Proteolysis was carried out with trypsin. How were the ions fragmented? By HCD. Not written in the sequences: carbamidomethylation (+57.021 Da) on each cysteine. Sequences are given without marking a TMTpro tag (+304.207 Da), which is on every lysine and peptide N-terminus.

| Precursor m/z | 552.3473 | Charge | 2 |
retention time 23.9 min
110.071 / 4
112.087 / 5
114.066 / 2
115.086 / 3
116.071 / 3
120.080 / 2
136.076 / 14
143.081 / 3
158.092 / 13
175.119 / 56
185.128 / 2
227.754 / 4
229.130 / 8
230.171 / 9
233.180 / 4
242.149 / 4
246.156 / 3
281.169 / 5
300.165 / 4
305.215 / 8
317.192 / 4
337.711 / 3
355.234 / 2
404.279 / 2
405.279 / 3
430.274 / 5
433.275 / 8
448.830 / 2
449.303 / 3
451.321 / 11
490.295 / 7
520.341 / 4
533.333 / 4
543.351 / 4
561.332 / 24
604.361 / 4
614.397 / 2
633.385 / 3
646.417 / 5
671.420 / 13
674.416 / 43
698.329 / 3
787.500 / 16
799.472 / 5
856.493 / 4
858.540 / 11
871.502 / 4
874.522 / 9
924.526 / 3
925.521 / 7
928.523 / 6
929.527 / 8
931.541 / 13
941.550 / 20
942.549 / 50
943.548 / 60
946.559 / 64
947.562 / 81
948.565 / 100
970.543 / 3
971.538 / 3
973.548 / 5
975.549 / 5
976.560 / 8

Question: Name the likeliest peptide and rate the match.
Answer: QGALLAAR, probability 98%

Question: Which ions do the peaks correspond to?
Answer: y1 = 175.12, b4 = 674.42, b3 = 561.33, b5 = 787.50, y7 = 671.42, y1-NH3 = 158.09, b6 = 858.54, intact tag = 305.22, b1 = 433.28, y2-NH3 = 229.13, b2 = 490.30, y4 = 430.27, imm. R-NH3 = 112.09, a4 = 646.42, y3-NH3 = 300.17, a3 = 533.33, internal-GAL = 242.15, y3 = 317.19, y2 = 246.16, a1 = 405.28, internal-GALL = 355.23, y6 = 614.40

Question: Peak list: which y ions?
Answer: y1, y2, y3, y4, y6 and y7.